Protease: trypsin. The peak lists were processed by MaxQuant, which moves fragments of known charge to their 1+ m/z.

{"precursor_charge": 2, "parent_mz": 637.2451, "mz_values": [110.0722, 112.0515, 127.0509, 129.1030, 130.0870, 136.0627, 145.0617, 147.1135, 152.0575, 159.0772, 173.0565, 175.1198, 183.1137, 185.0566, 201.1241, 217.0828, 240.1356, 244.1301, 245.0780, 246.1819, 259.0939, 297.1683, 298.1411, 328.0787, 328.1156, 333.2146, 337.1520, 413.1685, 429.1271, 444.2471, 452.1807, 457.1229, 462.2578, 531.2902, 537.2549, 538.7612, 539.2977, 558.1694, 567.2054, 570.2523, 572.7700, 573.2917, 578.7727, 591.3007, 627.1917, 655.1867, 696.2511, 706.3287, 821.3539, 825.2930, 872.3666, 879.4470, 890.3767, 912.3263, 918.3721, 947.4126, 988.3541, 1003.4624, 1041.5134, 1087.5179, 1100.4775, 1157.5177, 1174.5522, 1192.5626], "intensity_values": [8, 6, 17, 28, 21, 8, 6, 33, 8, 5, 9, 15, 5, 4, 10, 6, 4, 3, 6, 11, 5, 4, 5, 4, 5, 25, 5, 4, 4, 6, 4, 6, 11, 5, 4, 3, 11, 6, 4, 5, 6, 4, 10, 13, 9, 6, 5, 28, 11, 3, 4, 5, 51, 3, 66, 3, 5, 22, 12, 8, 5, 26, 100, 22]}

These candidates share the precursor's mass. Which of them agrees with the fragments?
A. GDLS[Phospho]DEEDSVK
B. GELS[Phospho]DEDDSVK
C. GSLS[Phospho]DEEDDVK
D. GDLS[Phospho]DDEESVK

Candidate D.

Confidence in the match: confident, 99%
Fragment annotation: 890.3767 is y8-H3PO4+ | 147.1135 is y1+ | 129.1030 is y1-H2O+ | 706.3287 is y6+ | 333.2146 is y3+ | 1003.4624 is y9-H3PO4+ | 130.0870 is y1-NH3+ | 591.3007 is y5+ | 246.1819 is y2+ | 821.3539 is y7+ | 462.2578 is y4+ | 173.0565 is b2+ | 145.0617 is a2+ | 444.2471 is y4-H2O+ | 988.3541 is y8+ | 573.2917 is y5-H2O+